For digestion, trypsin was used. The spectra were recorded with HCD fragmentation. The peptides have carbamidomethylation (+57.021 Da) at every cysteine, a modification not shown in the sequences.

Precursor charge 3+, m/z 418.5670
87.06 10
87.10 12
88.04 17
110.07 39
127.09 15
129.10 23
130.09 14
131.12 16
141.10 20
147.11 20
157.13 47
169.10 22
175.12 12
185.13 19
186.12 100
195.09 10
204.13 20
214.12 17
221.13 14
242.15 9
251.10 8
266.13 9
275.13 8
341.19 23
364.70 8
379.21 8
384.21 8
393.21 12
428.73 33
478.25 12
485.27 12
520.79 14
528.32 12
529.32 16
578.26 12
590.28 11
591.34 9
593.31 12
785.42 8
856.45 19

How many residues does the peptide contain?
Number of residues: 12.

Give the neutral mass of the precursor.
That works out to 1252.679 Da: (m/z − 1.00728) × 3.

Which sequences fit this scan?
NVAIAGHLHHGK
Chance of being right: 99%

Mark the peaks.
a1: 87.06
H immonium: 110.07
y1-18: 129.10
y1-17: 130.09
y1: 147.11
internal-AI-28: 157.13
internal-AI: 185.13
a2: 186.12
internal-GH: 195.09
y2: 204.13
b2: 214.12
internal-IAG: 242.15
internal-AGH: 266.13
internal-HH: 275.13
y3: 341.19
y6^2: 364.70
internal-IAGH: 379.21
y7^2: 393.21
y8^2: 428.73
y4: 478.25
y9^2: 485.27
y10^2: 520.79
y5: 591.34
y7: 785.42
y8: 856.45

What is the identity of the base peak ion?
Peak at m/z 186.12, assigned a2: the first 2 residues (NV), charge 1+, minus CO.

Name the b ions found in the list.
b2.

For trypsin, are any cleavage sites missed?
The peptide contains none.

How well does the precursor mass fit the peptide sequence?
The m/z calculates to 418.5669, so the error is +0.2 ppm.